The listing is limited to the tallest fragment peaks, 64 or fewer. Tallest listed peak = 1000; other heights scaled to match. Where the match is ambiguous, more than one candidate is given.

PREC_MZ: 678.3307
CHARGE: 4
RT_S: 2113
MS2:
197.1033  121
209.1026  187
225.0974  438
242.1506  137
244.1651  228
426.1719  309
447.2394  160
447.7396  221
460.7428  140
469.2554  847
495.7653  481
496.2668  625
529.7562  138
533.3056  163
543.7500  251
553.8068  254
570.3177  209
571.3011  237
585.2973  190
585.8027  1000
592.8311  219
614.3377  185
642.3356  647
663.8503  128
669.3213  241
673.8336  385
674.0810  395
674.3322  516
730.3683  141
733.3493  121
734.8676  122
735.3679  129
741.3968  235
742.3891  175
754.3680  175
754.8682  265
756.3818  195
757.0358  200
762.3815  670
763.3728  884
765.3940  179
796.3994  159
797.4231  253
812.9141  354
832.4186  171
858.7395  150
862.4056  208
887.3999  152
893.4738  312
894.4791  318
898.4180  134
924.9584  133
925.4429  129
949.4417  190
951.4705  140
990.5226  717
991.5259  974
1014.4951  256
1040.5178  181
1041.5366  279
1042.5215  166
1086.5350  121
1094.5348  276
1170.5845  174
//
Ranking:
- HSSNPPLESHVGWVMDSREHRPR (90%)
Modified residues: none; Chemical formula: C115H176N40O35S; Mass error: -0.2 ppm; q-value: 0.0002; Source protein: La-related protein 1 (Larp1, Q6ZQ58); Position in protein: 799-821; Protein's organism: Mus musculus; Precursor neutral mass: 2709.294 Da
Peaks accounted for:
y12^2 763.3728
y7^2 469.2554
y19^3 762.3815
prec-NH3^4 M+1 674.3322
b2 225.0974
prec-NH3^4 674.0810
prec-H2O^4 673.8336
y13^2 812.9141
b4 426.1719
y18^2 1094.5348
y12-NH3^2 754.8682
b10^2 543.7500
b8 862.4056
b9 949.4417
y12-H2O^2 754.3680
b16^2 887.3999
y7-NH3^2 460.7428
y15^2 924.9584
y11^2 M+1 735.3679
y11^2 734.8676
a2 197.1033
b7 733.3493
Another precursor seems to contribute: HAPPPAAVNGQPPPEPSAPAK (3+, m/z 677.35): b2 209.1026, b6 571.3011, b7 642.3356, b8 741.3968, y9 893.4738, y10 990.5226, b11 1040.5178

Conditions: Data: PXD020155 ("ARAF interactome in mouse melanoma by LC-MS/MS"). The sample was taken from Mus musculus. Experimental condition: strain: NRAS-mutated mouse melanoma cells; material: cultured melanoma cells; medium: HAM F-12 with 10% fetal bovine serum; extract: anti-ARAF immunoprecipitation, on-bead tryptic digest. Digestion protease: trypsin. Instrument: Q Exactive HF-X; fragmentation: HCD.